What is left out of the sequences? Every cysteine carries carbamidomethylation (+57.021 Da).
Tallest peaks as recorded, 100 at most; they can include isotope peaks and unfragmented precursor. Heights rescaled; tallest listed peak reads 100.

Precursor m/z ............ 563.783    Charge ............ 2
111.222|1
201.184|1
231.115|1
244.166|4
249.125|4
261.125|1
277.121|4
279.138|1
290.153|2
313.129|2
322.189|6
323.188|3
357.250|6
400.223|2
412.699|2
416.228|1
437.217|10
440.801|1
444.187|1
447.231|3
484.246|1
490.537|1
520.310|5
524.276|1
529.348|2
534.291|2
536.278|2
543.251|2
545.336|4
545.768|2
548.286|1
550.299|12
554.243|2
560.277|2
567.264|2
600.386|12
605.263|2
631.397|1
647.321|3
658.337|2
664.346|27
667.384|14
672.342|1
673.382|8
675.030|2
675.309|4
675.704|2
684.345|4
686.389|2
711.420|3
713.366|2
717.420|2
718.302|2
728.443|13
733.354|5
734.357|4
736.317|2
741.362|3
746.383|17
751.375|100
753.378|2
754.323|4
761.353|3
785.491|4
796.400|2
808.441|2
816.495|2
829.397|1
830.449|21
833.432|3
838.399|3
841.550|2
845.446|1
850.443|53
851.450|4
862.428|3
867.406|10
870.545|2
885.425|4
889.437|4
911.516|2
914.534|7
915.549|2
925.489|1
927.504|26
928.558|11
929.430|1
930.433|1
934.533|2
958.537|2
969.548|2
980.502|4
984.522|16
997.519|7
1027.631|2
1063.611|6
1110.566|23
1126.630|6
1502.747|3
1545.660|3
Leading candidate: EFVSNLDFR
Chance of being right: 99%
Explained intensity: 42%
Order not fixed by the main ion series: F8-R9
Ions assigned: 751.38 -> y6, 850.44 -> y7, 664.35 -> y5, 550.30 -> y4, 437.22 -> y3, 997.52 -> y8, 322.19 -> y2, 733.35 -> y6-H2O, 249.13 -> a2, 277.12 -> b2, 980.50 -> y8-NH3, 851.45 -> y7 M+1, 734.36 -> y6-H2O M+1, 833.43 -> y7-NH3, 647.32 -> y5-NH3, 672.34 -> b6-H2O

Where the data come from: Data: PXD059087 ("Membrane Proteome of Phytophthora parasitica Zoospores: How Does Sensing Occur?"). Sample species: Phytophthora nicotianae. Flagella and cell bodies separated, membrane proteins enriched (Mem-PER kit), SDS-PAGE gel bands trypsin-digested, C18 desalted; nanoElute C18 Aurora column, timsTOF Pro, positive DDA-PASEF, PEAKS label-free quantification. Conditions of this sample: material: zoospore flagella membrane fraction; time: zoospore stage; medium: V8 liquid medium, then 2% water agar for 7 days, zoospores released in water; extract: membrane-enriched (Mem-PER), SDS-PAGE gel band in-gel tryptic digest. For digestion, trypsin was used. The measurements were made on timsTOF Pro.